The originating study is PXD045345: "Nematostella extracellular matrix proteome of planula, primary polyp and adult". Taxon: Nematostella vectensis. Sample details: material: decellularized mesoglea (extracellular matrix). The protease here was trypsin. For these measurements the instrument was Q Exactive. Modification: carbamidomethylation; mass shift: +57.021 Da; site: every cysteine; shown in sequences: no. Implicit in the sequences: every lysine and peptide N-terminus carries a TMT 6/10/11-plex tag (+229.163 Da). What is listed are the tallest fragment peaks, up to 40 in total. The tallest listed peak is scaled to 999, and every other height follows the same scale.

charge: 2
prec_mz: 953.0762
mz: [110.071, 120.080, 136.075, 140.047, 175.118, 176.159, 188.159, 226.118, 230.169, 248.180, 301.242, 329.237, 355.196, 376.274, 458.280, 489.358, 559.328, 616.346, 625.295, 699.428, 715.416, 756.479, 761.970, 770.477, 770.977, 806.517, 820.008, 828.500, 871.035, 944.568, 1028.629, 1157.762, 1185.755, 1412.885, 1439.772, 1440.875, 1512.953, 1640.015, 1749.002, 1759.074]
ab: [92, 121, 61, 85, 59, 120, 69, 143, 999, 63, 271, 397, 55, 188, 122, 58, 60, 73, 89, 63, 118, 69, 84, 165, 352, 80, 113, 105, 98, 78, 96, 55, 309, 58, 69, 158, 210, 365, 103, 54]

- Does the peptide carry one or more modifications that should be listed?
  Nope.

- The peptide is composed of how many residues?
  14 residues.

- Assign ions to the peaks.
  120.08 is Imm-F | 230.17 is whole tag | 301.24 is a1 | 329.24 is b1 | 355.20 is int PGTV | 458.28 is b2 | 559.33 is b3 | 616.35 is b4 | 715.42 is b5 | 761.97 is b11-NH3 2+ | 770.48 is b11 2+ | 820.01 is b12 2+ | 828.50 is b6 | 944.57 is precursor-NH3 2+ | 1157.76 is a7 | 1185.76 is b7 | 1412.89 is a10 | 1440.88 is b10

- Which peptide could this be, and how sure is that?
  VETGVLKPGTVVTF, almost certain, 99%

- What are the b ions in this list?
  b1, b2, b3, b4, b5, b6, b7, b10, b11 and b12.

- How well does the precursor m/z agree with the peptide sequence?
  Using the theoretical m/z of 953.0767, one obtains an error of -0.5 ppm.